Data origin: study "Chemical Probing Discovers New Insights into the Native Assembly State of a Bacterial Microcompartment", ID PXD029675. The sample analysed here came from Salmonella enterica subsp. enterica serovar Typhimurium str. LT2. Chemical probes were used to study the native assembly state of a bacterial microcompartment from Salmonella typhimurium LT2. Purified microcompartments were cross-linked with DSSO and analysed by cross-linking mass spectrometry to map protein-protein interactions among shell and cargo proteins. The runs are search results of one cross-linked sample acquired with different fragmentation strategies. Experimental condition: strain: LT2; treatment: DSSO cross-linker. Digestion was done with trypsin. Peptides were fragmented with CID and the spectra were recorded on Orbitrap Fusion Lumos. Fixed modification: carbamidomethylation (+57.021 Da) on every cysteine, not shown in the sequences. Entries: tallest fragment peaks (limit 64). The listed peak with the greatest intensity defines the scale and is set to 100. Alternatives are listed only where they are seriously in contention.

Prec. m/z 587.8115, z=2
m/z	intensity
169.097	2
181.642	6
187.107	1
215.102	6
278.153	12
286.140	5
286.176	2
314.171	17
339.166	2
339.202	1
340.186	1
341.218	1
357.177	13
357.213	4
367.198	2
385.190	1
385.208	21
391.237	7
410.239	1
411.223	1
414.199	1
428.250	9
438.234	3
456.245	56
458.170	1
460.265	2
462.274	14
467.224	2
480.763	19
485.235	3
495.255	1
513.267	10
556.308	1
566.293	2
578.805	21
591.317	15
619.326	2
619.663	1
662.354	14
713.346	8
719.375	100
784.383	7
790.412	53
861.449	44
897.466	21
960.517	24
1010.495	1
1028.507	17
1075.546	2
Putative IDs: {"VDVAAGAEAIMK": 0.99}
Molecular formula: C50H87N13O17S | Calculated mass: 1173.6064 Da | Error: +1.8 ppm | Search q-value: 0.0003 | Precursor neutral mass: 1173.608 Da
Ion assignments:
169.097	2	unknown
181.642	6	unknown
187.107	1	a2
215.102	6	b2
278.153	12	y2
286.140	5	internal DVA
286.176	2	a3
314.171	17	b3
339.166	2	unknown
339.202	1	unknown
340.186	1	unknown
341.218	1	unknown
357.177	13	internal DVAA
357.213	4	a4
367.198	2	b4-H2O
385.190	1	unknown
385.208	21	b4
391.237	7	y3
410.239	1	unknown
411.223	1	unknown
414.199	1	unknown
428.250	9	a5
438.234	3	b5-H2O
456.245	56	b5
458.170	1	unknown
460.265	2	unknown
462.274	14	y4
467.224	2	unknown
480.763	19	y10^2
485.235	3	unknown
495.255	1	b6-H2O
513.267	10	b6
556.308	1	unknown
566.293	2	b7-H2O
578.805	21	precursor-H2O^2
591.317	15	y5
619.326	2	unknown
619.663	1	unknown
662.354	14	y6
713.346	8	b8
719.375	100	y7
784.383	7	b9
790.412	53	y8
861.449	44	y9
897.466	21	b10
960.517	24	y10
1010.495	1	b11-H2O
1028.507	17	b11
1075.546	2	y11